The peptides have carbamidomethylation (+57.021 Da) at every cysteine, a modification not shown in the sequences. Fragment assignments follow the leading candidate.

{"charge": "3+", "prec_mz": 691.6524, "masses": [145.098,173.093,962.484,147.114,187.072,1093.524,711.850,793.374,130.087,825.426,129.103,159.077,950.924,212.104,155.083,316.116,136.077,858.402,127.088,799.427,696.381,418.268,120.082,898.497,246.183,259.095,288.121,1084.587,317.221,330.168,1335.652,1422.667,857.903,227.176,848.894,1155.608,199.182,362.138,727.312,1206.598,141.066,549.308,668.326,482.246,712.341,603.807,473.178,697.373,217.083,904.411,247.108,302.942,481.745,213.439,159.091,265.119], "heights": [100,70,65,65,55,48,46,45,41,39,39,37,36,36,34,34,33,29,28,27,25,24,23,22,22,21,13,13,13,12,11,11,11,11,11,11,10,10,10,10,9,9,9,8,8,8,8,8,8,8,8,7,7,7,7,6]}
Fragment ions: 147.114 -> y1+; 246.183 -> y2+; 317.221 -> y3+; 418.268 -> y4+; 549.308 -> y5+; 696.381 -> y6+; 825.426 -> y7+; 962.484 -> y8+; 481.745 -> y8++; 1093.524 -> y9+; 1206.598 -> y10+; 603.807 -> y10++; 1335.652 -> y11+; 668.326 -> y11++; 1422.667 -> y12+; 711.850 -> y12++; 793.374 -> y13++; 857.903 -> y14++; 950.924 -> y16++; 173.093 -> b2+; 129.103 -> y1-H2O+; 130.087 -> y1-NH3+; 848.894 -> y14-H2O++; 155.083 -> b2-H2O+; 212.104 -> b3-H2O+; 145.098 -> a2+; 141.066 -> internal-TG-H2O; 159.077 -> internal-TG; 187.072 -> internal-GE; 217.083 -> internal-SE; 259.095 -> internal-EE; 288.121 -> internal-TGE; 316.116 -> internal-GEE; 330.168 -> internal-SEL; 120.082 -> Imm-F; 136.077 -> Imm-Y; 482.246 -> y8++ iso1
ID: ATGEEYSELMHEFMTAVK, high, 99%
Chemical formula: C90H137N21O31S2 | Calculated monoisotopic mass: 2071.9231 Da | Explained intensity: 82% | Bond coverage: 15 of 17 | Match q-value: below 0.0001 | Measured neutral mass: 2071.935 Da

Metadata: The sample was obtained from Arabidopsis thaliana. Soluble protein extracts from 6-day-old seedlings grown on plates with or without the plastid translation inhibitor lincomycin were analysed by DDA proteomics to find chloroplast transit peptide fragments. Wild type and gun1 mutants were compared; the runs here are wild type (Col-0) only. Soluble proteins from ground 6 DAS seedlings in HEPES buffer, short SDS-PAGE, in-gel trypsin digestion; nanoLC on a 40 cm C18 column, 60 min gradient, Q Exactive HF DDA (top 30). Sample details: strain: Col-0; genotype: wild type; material: seedlings (cotyledons); treatment: lincomycin; time: 6 days after sowing; extract: soluble protein fraction. Proteins were subjected to digestion with trypsin.